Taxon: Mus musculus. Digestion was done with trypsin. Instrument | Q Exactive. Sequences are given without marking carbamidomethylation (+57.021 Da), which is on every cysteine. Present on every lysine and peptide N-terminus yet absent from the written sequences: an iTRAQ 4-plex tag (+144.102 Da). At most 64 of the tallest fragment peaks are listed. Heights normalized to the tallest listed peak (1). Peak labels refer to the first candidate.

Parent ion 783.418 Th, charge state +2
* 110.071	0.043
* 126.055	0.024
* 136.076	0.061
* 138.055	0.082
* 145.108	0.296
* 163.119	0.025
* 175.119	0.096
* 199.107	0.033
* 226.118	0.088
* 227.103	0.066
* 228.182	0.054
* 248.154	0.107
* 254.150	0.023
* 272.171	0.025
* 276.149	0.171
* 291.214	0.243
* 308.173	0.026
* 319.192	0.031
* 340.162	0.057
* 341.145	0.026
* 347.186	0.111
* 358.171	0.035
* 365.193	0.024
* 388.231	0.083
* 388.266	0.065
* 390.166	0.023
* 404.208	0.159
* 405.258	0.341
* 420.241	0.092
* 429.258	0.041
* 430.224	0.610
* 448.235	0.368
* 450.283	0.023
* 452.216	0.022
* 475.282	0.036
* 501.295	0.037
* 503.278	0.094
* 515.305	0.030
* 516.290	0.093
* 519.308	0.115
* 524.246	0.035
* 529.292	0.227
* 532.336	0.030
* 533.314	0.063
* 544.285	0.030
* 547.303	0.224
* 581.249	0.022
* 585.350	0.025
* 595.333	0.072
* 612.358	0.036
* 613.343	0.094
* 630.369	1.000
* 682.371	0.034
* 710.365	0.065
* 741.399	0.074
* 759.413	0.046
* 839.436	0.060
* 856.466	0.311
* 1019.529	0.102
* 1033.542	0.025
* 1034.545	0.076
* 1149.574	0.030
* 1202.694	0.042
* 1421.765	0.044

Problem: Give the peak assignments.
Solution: 291.21 (y1 +K) | 405.26 (y2 +N) | 533.31 (y3 +Q) | 630.37 (y4 +P) | 759.41 (y5 +E) | 856.47 (y6 +P) | 1019.53 (y7 +Y) | 276.15 (b1 +M) | 347.19 (b2 +A) | 448.24 (b3 +T) | 547.30 (b4 +V) | 710.37 (b5 +Y) | 388.23 (y2-NH3) | 515.31 (y3-H2O) | 516.29 (y3-NH3) | 612.36 (y4-H2O) | 613.34 (y4-NH3) | 741.40 (y5-H2O) | 839.44 (y6-NH3) | 430.22 (b3-H2O) | 529.29 (b4-H2O) | 248.15 (a1) | 319.19 (a2) | 420.24 (a3) | 519.31 (a4) | 682.37 (a5) | 199.11 (int. PE-CO) | 226.12 (int. PQ) | 227.10 (int. PE) | 340.16 (int. PQN) | 390.17 (int. YPE) | 452.22 (int. PEPQ) | 136.08 (imm. Y) | 145.11 (cleaved tag)

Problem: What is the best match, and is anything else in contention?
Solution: MATVYPEPQNK (99%)